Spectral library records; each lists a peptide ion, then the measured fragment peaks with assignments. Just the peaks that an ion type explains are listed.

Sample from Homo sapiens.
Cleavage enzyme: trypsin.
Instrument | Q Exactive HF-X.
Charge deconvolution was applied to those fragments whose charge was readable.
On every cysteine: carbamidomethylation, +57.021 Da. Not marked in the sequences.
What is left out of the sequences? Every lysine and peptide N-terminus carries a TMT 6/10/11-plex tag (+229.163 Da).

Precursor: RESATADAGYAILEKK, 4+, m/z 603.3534
960.498 [999] <b7>
230.171 [928] <cleaved tag>
136.076 [536] <imm. Y>
2410.400 [503] <precursor>
1088.557 [476] <b9>
975.663 [429] <y4>
1159.784 [389] <y6>
1322.660 [281] <b11>
1088.748 [277] <y5>
376.277 [263] <y1>
1251.621 [258] <b10>
862.579 [216] <y3>
1379.872 [212] <y8>
1223.626 [196] <a10>
733.536 [157] <y2>
1450.910 [155] <y9>
1031.536 [104] <b8>
1322.849 [102] <y7>
774.433 [95] <b5>
292.130 [85] <internal AGY>
656.359 [83] <b4-NH3>
746.438 [78] <a5>
817.475 [74] <a6>
102.055 [66] <imm. E>
845.471 [58] <b6>
1294.667 [54] <a11>
Reliability: near certain

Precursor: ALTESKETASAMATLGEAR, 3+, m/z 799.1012
2395.298 [999] <precursor>
230.171 [445] <cleaved tag>
246.157 [252] <y2>
175.119 [189] <y1>
301.208 [183] <b1>
1547.873 [155] <b11>
1678.915 [122] <b12>
1749.948 [119] <b13>
1476.836 [102] <b10>
1217.718 [88] <b7>
1982.012 [81] <y17>
273.213 [80] <a1>
1178.586 [79] <y12>
414.292 [77] <b2>
2095.096 [73] <y18>
1318.767 [72] <b8>
1851.000 [71] <b14>
644.383 [70] <b4>
1389.804 [69] <b9>
1006.501 [68] <y10>
1832.989 [67] <b14-H2O>
1077.537 [62] <y11>
1529.860 [53] <b11-H2O>
1307.630 [47] <y13>
158.093 [47] <y1-NH3>
1458.825 [44] <b10-H2O>
1189.723 [43] <a7>
229.130 [43] <y2-NH3>
1088.674 [41] <b6>
515.340 [40] <b3>
717.391 [40] <y7>
919.467 [38] <y9>
1519.877 [37] <a11>
848.432 [36] <y8>
432.221 [31] <y4>
2150.145 [30] <b17>
386.298 [25] <a2>
545.306 [25] <y5>
Reliability: near certain

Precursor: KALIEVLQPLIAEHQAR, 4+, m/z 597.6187
1013.680 [999] <b5>
1112.748 [715] <b6>
1225.833 [284] <b7>
711.356 [177] <y6>
884.636 [166] <b4>
1353.892 [163] <b8>
824.441 [157] <y7>
771.552 [140] <b3>
1034.578 [137] <y9>
511.275 [124] <y4>
1084.753 [100] <a6>
985.684 [96] <a5>
101.071 [84] <imm. Q>
183.150 [84] <internal PL-CO>
110.072 [66] <imm. H>
230.171 [62] <cleaved tag>
175.120 [60] <y1>
640.318 [56] <y5>
211.145 [51] <internal PL>
743.557 [40] <a3>
937.525 [39] <y8>
658.467 [37] <b2>
856.641 [33] <a4>
374.216 [30] <y3>
266.126 [29] <internal HQ>
587.430 [22] <b1>
356.184 [22] <y6++>
1325.896 [21] <a8>
1197.839 [20] <a7>
466.206 [18] <internal AEHQ>
494.248 [18] <y4-NH3>
242.151 [17] <internal LQ>
338.147 [16] <internal AEH>
249.099 [14] <internal EH-H2O>
246.157 [14] <y2>
102.055 [14] <imm. E>
267.110 [12] <internal EH>
1017.552 [12] <y9-NH3>
630.472 [12] <a2>
694.328 [12] <y6-NH3>
622.307 [11] <y5-H2O>
158.093 [11] <y1-NH3>
Reliability: near certain

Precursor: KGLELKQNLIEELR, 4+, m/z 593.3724
2370.474 [999] <precursor>
230.171 [591] <cleaved tag>
1599.023 [379] <b8>
288.204 [339] <y2>
1712.108 [270] <b9>
175.119 [238] <y1>
1954.236 [169] <b11>
1684.112 [126] <a9>
1825.192 [114] <b10>
102.055 [109] <imm. E>
2083.279 [103] <b12>
443.792 [91] <b4++>
1484.980 [76] <b7>
1571.027 [70] <a8>
729.539 [67] <a3>
1356.920 [62] <b6>
158.093 [59] <y1-NH3>
559.434 [58] <a1>
417.247 [57] <y3>
886.505 [52] <y7>
546.289 [51] <y4>
659.374 [50] <y5>
Reliability: near certain